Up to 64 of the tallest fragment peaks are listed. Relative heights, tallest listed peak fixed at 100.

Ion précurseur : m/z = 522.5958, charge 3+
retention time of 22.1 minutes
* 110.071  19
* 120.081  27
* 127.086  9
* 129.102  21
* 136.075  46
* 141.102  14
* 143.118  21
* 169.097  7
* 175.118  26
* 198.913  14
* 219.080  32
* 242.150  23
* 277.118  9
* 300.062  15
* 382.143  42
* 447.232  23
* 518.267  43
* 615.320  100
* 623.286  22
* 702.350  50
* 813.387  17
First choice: M[Oxidation]AYLQIQSPAGQSR
Confidence in the match: firm, 99%
Precursor error: -0.8 ppm
Explained intensity: 77%
Backbone bonds with an ion: 8 of 13
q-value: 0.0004
Protein match: Cathepsin G (CTSG, P08311)
Residues: 35-48
Taxon: Homo sapiens
Specificity: one end was not made by the enzyme
Residues the ladder does not order: M1-A2, L4-Q5, I6-Q7, G11-S13
Annotation: 136.075 imm Y; 141.102 int PA-CO; 169.097 int PA; 175.118 y1; 219.080 b2; 242.150 int LQ; 382.143 b3; 447.232 y4; 518.267 y5; 615.320 y6; 623.286 b5; 702.350 y7; 813.387 y8-NH3

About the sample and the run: Organism: Homo sapiens. Conditions of this sample: material: neutrophil extracellular trap proteins (nuclease-released); treatment: PMA (phorbol 12-myristate 13-acetate); dose: 50 nM; time: 4 h stimulation; medium: RPMI 1640 with 2% human AB serum. Proteins were subjected to digestion with trypsin. What were the spectra measured on? Q Exactive.